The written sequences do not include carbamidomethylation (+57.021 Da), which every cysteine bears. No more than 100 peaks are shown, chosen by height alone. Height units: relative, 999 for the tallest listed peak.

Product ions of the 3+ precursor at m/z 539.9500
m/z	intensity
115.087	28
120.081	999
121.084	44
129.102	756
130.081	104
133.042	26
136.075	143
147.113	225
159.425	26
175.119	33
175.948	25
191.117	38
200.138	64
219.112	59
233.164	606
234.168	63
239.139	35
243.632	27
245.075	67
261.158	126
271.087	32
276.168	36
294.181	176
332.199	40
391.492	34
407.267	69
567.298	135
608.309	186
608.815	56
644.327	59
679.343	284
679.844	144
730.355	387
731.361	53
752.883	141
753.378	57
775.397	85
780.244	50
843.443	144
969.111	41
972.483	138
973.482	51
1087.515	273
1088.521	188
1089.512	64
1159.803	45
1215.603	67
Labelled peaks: 120.081 immonium F, 121.084 immonium F M+1, 129.102 y1-H2O, 133.042 immonium C(cam), 136.075 immonium Y, 147.113 y1, 191.117 int FA-CO, 200.138 int AK, 219.112 int FA, 233.164 a2, 234.168 a2 M+1, 245.075 int DE, 261.158 b2, 276.168 y2-H2O, 294.181 y2, 332.199 b3, 407.267 y3, 567.298 y4, 608.309 y9^2, 608.815 y9^2 M+1, 679.343 y11^2, 679.844 y11^2 M+1, 730.355 y5, 731.361 y5 M+1, 752.883 y12^2, 753.378 y12^2 M+1, 775.397 b7, 843.443 y6, 972.483 y7, 973.482 y7 M+1, 1087.515 y8, 1088.521 y8 M+1, 1215.603 y9
Ranking:
1. LFAAKDEIYCLFK - 0.99
Modifications: only the fixed ones; Monoisotopic mass: 1616.8273 Da; Mass error: +0.6 ppm; Intensity explained: 91%; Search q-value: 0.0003; Precursor neutral mass: 1616.828 Da; Order not fixed by the main ion series: none

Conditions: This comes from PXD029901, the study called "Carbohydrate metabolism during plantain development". The sample was obtained from Musa AAB Group. enzyme=trypsin. What were the spectra measured on? Q Exactive.